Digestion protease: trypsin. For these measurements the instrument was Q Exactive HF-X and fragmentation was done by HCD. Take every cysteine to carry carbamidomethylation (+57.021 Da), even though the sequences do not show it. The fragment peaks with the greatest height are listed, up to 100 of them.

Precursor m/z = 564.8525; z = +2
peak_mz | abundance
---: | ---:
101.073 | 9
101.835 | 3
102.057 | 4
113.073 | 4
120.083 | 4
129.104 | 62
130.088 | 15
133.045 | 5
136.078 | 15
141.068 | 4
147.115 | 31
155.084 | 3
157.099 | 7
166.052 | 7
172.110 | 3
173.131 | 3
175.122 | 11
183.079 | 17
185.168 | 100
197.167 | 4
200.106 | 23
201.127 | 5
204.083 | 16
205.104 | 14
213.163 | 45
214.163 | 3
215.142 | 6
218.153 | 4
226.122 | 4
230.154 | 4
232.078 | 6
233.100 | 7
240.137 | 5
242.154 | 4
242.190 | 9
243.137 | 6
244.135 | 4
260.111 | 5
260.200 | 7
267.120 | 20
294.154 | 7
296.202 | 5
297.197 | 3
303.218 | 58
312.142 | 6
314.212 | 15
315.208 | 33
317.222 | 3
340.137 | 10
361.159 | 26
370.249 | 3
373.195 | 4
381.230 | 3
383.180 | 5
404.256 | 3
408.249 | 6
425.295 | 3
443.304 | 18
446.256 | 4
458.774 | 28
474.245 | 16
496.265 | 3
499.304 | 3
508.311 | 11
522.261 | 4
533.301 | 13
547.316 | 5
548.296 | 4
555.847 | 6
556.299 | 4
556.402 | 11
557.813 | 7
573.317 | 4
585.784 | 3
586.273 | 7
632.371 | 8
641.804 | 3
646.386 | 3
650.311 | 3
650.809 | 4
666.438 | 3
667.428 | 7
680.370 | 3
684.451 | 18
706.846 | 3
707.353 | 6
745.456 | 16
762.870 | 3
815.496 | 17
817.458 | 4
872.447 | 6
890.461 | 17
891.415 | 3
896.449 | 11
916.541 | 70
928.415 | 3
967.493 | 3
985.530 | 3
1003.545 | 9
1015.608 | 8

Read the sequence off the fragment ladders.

From precursor m/z 564.8525 and charge 2+, the neutral mass comes to 1127.690 Da.

Take water plus a proton (19.018) as the start and read the y series from the C-terminus:
y1 147.115: +128.097 = K
y2 218.153: +71.038 = A
y3 315.208: +97.055 = P
y4 443.304: +128.096 = K
y6 684.451: +241.147 = possibly L/I + Q
y7 815.496: +131.045 = M
y8 916.541: +101.045 = T
y9 1015.608: +99.067 = V
What remains between the final y ion and the whole peptide (MH+)? 113.09 = L/I

b series, N-terminal end first, starting from the mass of a proton (1.007):
b2 213.163: +212.156 = possibly L/I + V
b3 314.212: +101.049 = T
b5 573.317: +259.105 = possibly C(+57.02) + V, or M + Q

b 573.317 plus y 684.451 differs from the neutral mass plus two protons by 128.06 = Q
b 573.317 plus y 443.304 differs from the neutral mass plus two protons by 113.08 = L/I

IVTMQIKPAK is the matched peptide, and its calculated mass is 1127.674 Da. The steps do not tell L from I, so the letters chosen there are not shown by the ladders.

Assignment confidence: almost certain, 99%
Fragment ions: [(101.07, "immonium Q"), (129.10, "y1-H2O"), (130.09, "y1-NH3"), (147.12, "y1"), (185.17, "a2"), (201.13, "y2-NH3"), (205.10, "internal TM-CO"), (213.16, "b2"), (218.15, "y2"), (233.10, "internal TM"), (242.15, "internal QI"), (242.19, "internal IK"), (260.11, "internal MQ"), (296.20, "b3-H2O"), (297.20, "y3-H2O"), (314.21, "b3"), (315.21, "y3"), (361.16, "internal TMQ"), (370.25, "internal QIK"), (373.20, "internal MQI"), (408.25, "y7++"), (425.30, "y4-H2O"), (443.30, "y4"), (458.77, "y8++"), (474.25, "internal TMQI"), (499.30, "y9-H2O++"), (508.31, "y9++"), (555.85, "precursor-H2O++"), (573.32, "b5"), (667.43, "y6-NH3"), (684.45, "y6"), (815.50, "y7"), (916.54, "y8"), (1015.61, "y9")]